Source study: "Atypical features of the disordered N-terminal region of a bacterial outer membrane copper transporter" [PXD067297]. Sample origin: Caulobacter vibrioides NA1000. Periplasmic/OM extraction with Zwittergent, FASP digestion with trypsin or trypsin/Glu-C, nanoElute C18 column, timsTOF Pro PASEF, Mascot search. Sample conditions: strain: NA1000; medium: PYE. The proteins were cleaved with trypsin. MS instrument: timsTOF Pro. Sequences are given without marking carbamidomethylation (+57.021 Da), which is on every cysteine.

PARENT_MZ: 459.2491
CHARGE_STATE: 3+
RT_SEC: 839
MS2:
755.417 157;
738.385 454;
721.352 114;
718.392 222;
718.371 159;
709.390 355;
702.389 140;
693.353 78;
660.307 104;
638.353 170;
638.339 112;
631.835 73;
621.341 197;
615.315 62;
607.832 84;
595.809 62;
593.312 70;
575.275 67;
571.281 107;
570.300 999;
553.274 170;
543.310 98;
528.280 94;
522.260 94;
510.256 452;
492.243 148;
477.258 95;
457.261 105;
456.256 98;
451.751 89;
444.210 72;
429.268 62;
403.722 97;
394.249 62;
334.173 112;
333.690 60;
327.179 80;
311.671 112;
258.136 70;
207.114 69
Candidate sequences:
1. IRGENPAKSFEK (confidence 99%)
Modifications: none
Error: -0.1 ppm
Explained intensity: 56%
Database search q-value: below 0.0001
Protein's organism: Caulobacter vibrioides
Peak annotations:
334.173	b6^2
403.722	y7^2
456.256	b4
477.258	b9^2
492.243	y4-H2O
510.256	y4
553.274	b5-NH3
570.300	b5
615.315	b11^2
631.835	y11^2
638.353	y5
709.390	y6
721.352	b7-NH3
738.385	b7